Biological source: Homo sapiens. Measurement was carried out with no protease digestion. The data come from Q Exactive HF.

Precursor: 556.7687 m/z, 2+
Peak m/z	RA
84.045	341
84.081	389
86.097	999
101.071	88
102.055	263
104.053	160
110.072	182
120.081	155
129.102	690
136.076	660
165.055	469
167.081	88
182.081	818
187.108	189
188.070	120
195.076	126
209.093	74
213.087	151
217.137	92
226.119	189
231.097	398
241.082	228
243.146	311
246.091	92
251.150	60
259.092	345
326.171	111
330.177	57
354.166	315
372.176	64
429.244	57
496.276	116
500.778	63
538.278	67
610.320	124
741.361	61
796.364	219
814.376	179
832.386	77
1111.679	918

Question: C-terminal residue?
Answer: Tyrosine, symbol Y.

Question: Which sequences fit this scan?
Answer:
- EELMNKSVY (confidence 99%)

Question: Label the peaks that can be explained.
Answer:
ion	m/z
imm(E-H2O)	84.045
imm(K-NH3)	84.081
imm(L/I)	86.097
a1+	102.055
imm(M)	104.053
imm(Y)	136.076
y1+	182.081
int SV	187.108
a2+	231.097
b2-H2O+	241.082
int NK	243.146
int MN	246.091
b2+	259.092
int NKS	330.177
b3-H2O+	354.166
b3+	372.176
int NKSV	429.244
y4+	496.276
y5+	610.320
y6+	741.361
b7-H2O+	814.376
b7+	832.386